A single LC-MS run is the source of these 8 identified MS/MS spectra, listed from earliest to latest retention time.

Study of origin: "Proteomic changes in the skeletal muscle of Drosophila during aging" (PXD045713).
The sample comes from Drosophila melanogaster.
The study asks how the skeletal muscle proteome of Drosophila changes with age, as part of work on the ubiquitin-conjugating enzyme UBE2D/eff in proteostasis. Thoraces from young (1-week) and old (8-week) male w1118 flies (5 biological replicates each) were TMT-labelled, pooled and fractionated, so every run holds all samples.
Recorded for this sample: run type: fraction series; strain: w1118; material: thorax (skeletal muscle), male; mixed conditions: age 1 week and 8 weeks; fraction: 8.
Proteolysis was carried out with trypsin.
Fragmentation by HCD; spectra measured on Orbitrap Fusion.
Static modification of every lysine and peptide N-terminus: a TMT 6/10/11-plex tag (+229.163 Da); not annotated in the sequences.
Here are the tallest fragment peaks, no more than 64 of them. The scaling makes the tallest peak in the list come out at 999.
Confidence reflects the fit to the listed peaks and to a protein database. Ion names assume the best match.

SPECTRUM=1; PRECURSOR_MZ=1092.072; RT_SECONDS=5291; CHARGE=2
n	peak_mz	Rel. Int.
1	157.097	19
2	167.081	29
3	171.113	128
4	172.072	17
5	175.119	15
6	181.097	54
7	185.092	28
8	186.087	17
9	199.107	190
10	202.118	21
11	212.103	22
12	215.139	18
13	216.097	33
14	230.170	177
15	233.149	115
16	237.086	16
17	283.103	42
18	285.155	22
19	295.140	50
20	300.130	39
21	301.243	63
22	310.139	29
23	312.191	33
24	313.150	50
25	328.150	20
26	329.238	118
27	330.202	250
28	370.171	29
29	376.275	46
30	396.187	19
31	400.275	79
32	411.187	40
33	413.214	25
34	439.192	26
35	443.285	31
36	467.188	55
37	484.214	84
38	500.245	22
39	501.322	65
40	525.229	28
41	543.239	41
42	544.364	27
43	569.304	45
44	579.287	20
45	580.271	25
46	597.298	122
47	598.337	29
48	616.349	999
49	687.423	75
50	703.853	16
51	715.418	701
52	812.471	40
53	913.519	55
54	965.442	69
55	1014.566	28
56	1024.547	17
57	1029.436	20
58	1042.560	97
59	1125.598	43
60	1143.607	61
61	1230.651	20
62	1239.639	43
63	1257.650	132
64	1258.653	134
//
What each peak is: y2 = 233.149 | y3 = 330.202 | y4 = 443.285 | b1 = 329.238 | b2 = 400.275 | b3 = 501.322 | b4 = 616.349 | b5 = 715.418 | b6 = 812.471 | b7 = 913.519 | b8 = 1042.560 | b9 = 1143.607 | b10 = 1257.650 | y2-H2O = 215.139 | y3-H2O = 312.191 | b4-H2O = 598.337 | b8-H2O = 1024.547 | b9-H2O = 1125.598 | b10-H2O = 1239.639 | a1 = 301.243 | a5 = 687.423 | a8 = 1014.566 | int(PS-CO) = 157.097 | int(PS-H2O) = 167.081 | int(PT-CO) = 171.113 | int(GN) = 172.072 | int(PT-H2O) = 181.097 | int(PS) = 185.092 | int(QG) = 186.087 | int(PT) = 199.107 | int(NP) = 212.103 | int(TN) = 216.097 | int(GNL) = 285.155 | int(TNP-H2O) = 295.140 | int(QGN) = 300.130 | int(PTE-H2O) = 310.139 | int(TNP) = 313.150 | int(PTE) = 328.150 | int(PSQG) = 370.171 | int(QGNL) = 413.214 | int(PSQGN) = 484.214 | int(PTETN) = 543.239 | int(PSQGNL) = 597.298 | intact tag = 230.170 | b10 M+1 = 1258.653
Peptide call: VATDVPTETNPSQGNLPTL (prob. 0.99)
Molecular formula: C91[13C]4H156N23[15N]O34
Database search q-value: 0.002
Residues the ladder does not order: P11-N15, T18-L19

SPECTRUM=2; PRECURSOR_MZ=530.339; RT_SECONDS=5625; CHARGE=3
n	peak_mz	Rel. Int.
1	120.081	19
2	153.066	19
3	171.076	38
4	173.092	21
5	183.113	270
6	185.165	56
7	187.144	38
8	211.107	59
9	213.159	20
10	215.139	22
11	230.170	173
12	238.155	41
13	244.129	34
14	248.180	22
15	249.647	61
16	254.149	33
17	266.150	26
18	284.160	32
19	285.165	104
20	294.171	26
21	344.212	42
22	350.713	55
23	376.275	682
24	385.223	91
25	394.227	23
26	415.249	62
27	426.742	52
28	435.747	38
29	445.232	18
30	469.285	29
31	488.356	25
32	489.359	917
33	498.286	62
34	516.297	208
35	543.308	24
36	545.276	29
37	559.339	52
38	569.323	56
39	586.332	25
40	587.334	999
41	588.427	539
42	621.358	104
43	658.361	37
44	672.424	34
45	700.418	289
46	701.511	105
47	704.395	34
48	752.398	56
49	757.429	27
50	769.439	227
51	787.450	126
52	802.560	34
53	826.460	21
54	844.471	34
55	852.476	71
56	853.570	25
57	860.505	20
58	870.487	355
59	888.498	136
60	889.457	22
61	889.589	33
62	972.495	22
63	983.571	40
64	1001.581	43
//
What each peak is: y1 = 376.275 | y2 = 489.359 | y3 = 588.427 | y4 = 701.511 | y5 = 802.560 | y6 = 889.589 | b1 = 344.212 | b2 = 415.249 | b3 = 516.297 | b4 = 587.334 | b5 = 700.418 | b6 = 787.450 | b7 = 888.498 | b8 = 1001.581 | b3-H2O = 498.286 | b4-H2O = 569.323 | b6-H2O = 769.439 | b7-H2O = 870.487 | b8-H2O = 983.571 | a4 = 559.339 | a5 = 672.424 | a7 = 860.505 | int(AT) = 173.092 | int(LV-CO) = 185.165 | int(TL-CO) = 187.144 | int(LV) = 213.159 | int(TL) = 215.139 | int(ATA) = 244.129 | intact tag = 230.170
Peptide call: NATAISTLVLK (prob. 0.99)
Molecular formula: C66[13C]8H131N15[15N]2O20
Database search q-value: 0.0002
Residues the ladder does not order: none

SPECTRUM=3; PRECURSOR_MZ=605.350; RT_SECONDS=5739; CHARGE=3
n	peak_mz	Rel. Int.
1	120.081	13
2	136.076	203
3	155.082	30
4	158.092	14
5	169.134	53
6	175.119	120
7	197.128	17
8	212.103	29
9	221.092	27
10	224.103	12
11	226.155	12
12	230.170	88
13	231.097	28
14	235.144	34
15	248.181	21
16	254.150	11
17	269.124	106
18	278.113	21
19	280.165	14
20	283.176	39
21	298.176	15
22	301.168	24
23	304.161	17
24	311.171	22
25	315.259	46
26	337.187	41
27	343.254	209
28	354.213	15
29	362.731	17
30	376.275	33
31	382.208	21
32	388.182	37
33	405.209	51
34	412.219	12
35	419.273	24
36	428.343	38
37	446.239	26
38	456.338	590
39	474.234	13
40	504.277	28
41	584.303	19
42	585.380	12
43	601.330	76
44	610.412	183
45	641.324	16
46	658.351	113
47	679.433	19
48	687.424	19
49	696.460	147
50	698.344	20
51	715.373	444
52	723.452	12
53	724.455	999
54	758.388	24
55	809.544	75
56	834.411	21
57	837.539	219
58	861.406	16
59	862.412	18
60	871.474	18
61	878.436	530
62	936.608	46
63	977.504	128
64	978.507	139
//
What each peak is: y1 = 175.119 | y2 = 304.161 | y3 = 405.209 | y4 = 504.277 | y5 = 601.330 | y5 2+ = 301.168 | y6 = 658.351 | y7 = 715.373 | y8 = 878.436 | y9 = 977.504 | b1 = 343.254 | b2 = 456.338 | b4 = 610.412 | b5 = 724.455 | b6 = 837.539 | b7 = 936.608 | y1-NH3 = 158.092 | y3-NH3 = 388.182 | y5-NH3 = 584.303 | y6-NH3 = 641.324 | y7-NH3 = 698.344 | y8-NH3 = 861.406 | a1 = 315.259 | a2 = 428.343 | a5 = 696.460 | a6 = 809.544 | int(PG) = 155.082 | int(PV-CO) = 169.134 | int(PV) = 197.128 | int(GGP) = 212.103 | int(YG) = 221.092 | int(TE) = 231.097 | int(GPV) = 254.150 | int(PGN) = 269.124 | int(YGG) = 278.113 | int(PVT-H2O) = 280.165 | int(PVT) = 298.176 | int(GGPV) = 311.171 | int(LPGN) = 382.208 | imm Y = 136.076 | intact tag = 230.170 | y8-NH3 M+1 = 862.412 | y9 M+1 = 978.507
Peptide call: LLPGNIVYGGPVTER (prob. 0.99)
Molecular formula: C80[13C]4H137N20[15N]O23
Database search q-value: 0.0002
Residues the ladder does not order: P3-G4

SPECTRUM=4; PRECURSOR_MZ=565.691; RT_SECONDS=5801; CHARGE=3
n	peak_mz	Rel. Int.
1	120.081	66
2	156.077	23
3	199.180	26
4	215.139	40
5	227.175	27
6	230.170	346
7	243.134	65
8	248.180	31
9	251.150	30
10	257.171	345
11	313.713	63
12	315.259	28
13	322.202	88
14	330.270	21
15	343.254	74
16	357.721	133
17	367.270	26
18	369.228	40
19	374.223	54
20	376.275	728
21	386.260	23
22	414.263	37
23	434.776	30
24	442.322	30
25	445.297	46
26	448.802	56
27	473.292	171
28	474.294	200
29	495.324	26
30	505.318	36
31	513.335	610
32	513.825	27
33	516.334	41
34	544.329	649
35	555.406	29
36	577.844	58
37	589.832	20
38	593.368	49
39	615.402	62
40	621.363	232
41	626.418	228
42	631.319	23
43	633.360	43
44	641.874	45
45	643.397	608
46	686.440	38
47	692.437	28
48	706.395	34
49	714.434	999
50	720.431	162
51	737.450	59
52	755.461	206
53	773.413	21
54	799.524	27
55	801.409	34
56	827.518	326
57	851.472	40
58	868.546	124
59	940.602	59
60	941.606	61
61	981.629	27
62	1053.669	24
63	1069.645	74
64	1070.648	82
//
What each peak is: y1 = 376.275 | y2 = 513.335 | y2 2+ = 257.171 | y3 = 626.418 | y3 2+ = 313.713 | y4 = 755.461 | y5 = 868.546 | y5 2+ = 434.776 | y6 = 981.629 | b2 = 374.223 | b3 = 473.292 | b4 = 544.329 | b5 = 643.397 | b6 = 714.434 | b7 = 827.518 | b8 = 940.602 | b9 = 1069.645 | y2-H2O = 495.324 | y4-H2O = 737.450 | y4-H2O 2+ = 369.228 | a3 = 445.297 | a4 = 516.334 | a5 = 615.402 | a6 = 686.440 | a7 = 799.524 | int(IL-CO) = 199.180 | int(LE-CO) = 215.139 | int(IL) = 227.175 | int(LE) = 243.134 | int(LH) = 251.150 | intact tag = 230.170 | b8 M+1 = 941.606 | b9 M+1 = 1070.648
Peptide call: GSVAVAILELHK (prob. 0.99)
Molecular formula: C72[13C]8H137N17[15N]2O20
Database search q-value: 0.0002
Residues the ladder does not order: G1-S2

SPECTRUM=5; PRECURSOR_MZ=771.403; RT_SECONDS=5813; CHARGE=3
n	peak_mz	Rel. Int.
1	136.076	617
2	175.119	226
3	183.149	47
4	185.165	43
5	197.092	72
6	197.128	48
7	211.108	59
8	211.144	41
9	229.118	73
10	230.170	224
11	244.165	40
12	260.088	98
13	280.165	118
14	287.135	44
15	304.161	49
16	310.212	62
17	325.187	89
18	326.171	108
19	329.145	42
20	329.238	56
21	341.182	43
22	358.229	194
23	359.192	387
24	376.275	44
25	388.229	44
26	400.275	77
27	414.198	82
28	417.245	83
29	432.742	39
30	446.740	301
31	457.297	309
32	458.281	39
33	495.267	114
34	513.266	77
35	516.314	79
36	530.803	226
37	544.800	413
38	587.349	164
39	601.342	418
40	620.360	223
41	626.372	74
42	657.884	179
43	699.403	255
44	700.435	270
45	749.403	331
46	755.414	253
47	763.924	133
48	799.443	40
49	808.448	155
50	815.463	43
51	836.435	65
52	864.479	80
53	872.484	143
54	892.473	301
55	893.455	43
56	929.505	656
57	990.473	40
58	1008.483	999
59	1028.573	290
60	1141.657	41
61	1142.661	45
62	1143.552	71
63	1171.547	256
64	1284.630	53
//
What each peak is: y1 = 175.119 | y2 = 304.161 | y3 = 417.245 | y4 = 516.314 | y5 = 587.349 | y6 = 700.435 | y7 = 815.463 | y8 = 872.484 | y9 = 929.505 | y10 = 1028.573 | y11 = 1141.657 | b1 = 358.229 | b2 = 457.297 | b3 = 620.360 | b4 = 749.403 | b5 = 836.435 | b6 = 893.455 | b7 = 1008.483 | b8 = 1171.547 | b9 = 1284.630 | y2-NH3 = 287.135 | b7-H2O = 990.473 | a8 = 1143.552 | int(DL) = 229.118 | int(SGD) = 260.088 | int(VGGD) = 329.145 | imm Y = 136.076 | intact tag = 230.170 | y11 M+1 = 1142.661
Peptide call: QVYESGDYLVGGDLAVIER (prob. 0.99)
Molecular formula: C100[13C]4H163N24[15N]O34
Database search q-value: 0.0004
Residues the ladder does not order: none

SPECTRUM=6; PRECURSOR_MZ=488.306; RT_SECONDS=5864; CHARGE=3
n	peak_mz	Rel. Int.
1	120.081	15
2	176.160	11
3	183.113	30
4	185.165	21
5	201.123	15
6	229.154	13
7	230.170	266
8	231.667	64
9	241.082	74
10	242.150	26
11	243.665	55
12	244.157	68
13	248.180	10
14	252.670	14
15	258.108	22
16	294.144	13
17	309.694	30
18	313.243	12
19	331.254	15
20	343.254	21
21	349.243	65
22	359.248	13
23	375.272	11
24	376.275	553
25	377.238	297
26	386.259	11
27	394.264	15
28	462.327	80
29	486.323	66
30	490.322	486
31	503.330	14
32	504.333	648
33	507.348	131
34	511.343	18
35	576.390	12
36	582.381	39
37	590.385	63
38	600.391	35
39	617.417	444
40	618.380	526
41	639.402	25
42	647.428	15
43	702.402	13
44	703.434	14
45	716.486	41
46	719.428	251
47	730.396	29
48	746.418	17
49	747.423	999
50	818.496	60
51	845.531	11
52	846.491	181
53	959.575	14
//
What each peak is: y1 = 376.275 | y2 = 504.333 | y2 2+ = 252.670 | y3 = 617.417 | y4 = 716.486 | y5 = 845.531 | b1 = 377.238 | b2 = 490.322 | b3 = 618.380 | b4 = 747.423 | b5 = 846.491 | b6 = 959.575 | y1-NH3 = 359.248 | y2-H2O = 486.323 | y2-NH3 2+ = 244.157 | y3-NH3 = 600.391 | b4-NH3 = 730.396 | a1 = 349.243 | a2 = 462.327 | a3 = 590.385 | a4 = 719.428 | a5 = 818.496 | int(IQ) = 242.150 | int(QE) = 258.108 | imm F = 120.081 | intact tag = 230.170
Peptide call: FIQEVLQK (prob. 0.99)
Molecular formula: C63[13C]8H117N13[15N]2O17
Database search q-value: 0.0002
Residues the ladder does not order: none

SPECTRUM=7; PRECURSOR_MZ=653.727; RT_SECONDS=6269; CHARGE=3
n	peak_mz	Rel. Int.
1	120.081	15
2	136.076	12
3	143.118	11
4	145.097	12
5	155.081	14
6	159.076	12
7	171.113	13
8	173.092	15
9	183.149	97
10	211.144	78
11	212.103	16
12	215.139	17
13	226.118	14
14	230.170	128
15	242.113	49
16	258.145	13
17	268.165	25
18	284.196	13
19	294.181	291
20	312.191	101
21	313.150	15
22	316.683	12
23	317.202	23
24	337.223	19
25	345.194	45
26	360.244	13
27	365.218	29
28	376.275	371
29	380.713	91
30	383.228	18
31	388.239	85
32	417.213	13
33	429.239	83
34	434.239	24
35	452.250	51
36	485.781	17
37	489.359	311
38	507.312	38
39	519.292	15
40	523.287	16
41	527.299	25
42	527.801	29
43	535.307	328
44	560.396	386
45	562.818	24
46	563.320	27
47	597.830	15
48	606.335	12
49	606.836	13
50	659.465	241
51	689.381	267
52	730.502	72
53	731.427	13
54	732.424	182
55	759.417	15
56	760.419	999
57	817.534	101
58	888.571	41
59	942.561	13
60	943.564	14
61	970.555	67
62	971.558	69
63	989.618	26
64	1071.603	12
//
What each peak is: y1 = 376.275 | y2 = 489.359 | y3 = 560.396 | y4 = 659.465 | y5 = 730.502 | y6 = 817.534 | y7 = 888.571 | y8 = 989.618 | b1 = 317.202 | b2 = 388.239 | b3 = 535.307 | b5 = 689.381 | b6 = 760.419 | b8 = 970.555 | b9 = 1071.603 | a2 = 360.244 | a3 = 507.312 | a6 = 732.424 | a8 = 942.561 | int(AV-CO) = 143.118 | int(TA-CO) = 145.097 | int(PG) = 155.081 | int(AS) = 159.076 | int(AV) = 171.113 | int(TA) = 173.092 | int(PL-CO) = 183.149 | int(PL) = 211.144 | int(LT) = 215.139 | int(PGA) = 226.118 | int(SAV) = 258.145 | int(VAL) = 284.196 | int(PLT-H2O) = 294.181 | int(PLT) = 312.191 | int(APLT) = 383.228 | imm F = 120.081 | intact tag = 230.170 | a8 M+1 = 943.564 | b8 M+1 = 971.558
Peptide call: SAFPGAPLTASAVALK (prob. 0.99)
Molecular formula: C85[13C]8H153N19[15N]2O24
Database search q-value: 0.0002
Residues the ladder does not order: P4-G5, P7-L8

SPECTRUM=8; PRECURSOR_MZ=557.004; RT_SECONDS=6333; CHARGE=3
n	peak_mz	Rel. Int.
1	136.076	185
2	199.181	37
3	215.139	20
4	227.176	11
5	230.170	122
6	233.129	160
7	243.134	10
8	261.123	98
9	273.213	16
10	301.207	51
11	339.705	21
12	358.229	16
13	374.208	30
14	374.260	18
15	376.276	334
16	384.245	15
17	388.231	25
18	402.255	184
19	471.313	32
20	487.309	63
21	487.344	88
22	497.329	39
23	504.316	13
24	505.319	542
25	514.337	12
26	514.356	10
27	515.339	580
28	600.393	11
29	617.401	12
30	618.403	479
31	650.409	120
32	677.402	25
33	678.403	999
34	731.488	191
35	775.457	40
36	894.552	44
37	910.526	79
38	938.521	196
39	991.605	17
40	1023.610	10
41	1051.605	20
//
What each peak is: y1 = 376.276 | y2 = 505.319 | y3 = 618.403 | y4 = 731.488 | y5 = 894.552 | y6 = 991.605 | b1 = 301.207 | b2 = 402.255 | b3 = 515.339 | b4 = 678.403 | b5 = 775.457 | b6 = 938.521 | b7 = 1051.605 | y2-H2O = 487.309 | y3-H2O = 600.393 | b2-H2O = 384.245 | b3-H2O = 497.329 | a1 = 273.213 | a2 = 374.260 | a3 = 487.344 | a4 = 650.409 | a6 = 910.526 | a7 = 1023.610 | int(LL-CO) = 199.181 | int(TL) = 215.139 | int(LL) = 227.176 | int(YP-CO) = 233.129 | int(LE) = 243.134 | int(YP) = 261.123 | int(LYP) = 374.208 | imm Y = 136.076 | intact tag = 230.170
Peptide call: ATLYPYLLEK (prob. 0.99)
Molecular formula: C75[13C]8H131N13[15N]2O20
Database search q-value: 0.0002
Residues the ladder does not order: none